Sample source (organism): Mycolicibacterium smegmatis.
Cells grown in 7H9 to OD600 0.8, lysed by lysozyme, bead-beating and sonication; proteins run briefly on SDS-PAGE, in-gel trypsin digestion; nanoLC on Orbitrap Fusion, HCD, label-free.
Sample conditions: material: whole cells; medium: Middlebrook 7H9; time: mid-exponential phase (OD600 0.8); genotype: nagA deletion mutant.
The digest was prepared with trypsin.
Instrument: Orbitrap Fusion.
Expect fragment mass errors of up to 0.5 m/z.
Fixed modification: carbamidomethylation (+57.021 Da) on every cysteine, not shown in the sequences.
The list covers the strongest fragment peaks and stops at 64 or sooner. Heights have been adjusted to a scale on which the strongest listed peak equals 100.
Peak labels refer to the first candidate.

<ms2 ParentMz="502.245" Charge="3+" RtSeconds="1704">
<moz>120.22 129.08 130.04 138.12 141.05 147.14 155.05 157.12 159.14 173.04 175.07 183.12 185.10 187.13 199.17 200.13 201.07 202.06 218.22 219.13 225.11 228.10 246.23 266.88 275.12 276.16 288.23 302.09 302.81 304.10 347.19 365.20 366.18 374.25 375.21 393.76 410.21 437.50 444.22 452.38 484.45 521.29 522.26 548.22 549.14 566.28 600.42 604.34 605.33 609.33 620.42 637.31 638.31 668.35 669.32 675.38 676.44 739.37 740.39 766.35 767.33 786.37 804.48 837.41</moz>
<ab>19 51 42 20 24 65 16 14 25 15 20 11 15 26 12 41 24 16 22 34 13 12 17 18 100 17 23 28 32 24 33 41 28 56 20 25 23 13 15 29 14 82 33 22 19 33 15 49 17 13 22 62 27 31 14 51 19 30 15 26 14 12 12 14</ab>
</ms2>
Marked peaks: 147.14 y1; 218.22 y2; 275.12 y3; 138.12 y3++; 374.25 y4; 521.29 y5; 668.35 y6; 739.37 y7; 228.10 b2; 365.20 b3; 183.12 b3++; 637.31 b6; 766.35 b7; 837.41 b8; 129.08 y1-H2O; 347.19 b3-H2O; 548.22 b5-H2O; 410.21 b8-H2O++; 609.33 a6; 200.13 a2 or y2-H2O; 566.28 b5 or b10++; 120.22 immonium F; 375.21 y4 13C; 522.26 y5 13C; 638.31 b6 13C; 669.32 y6 13C; 740.39 y7 13C; 767.33 b7 13C
Candidates:
* NIHSNAEAM(+15.99)FVGAK: almost certain
Mods: oxidation on M9
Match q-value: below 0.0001
Measured neutral mass: 1503.713 Da
Residues whose order the peaks leave open: N1-I2, S4-A6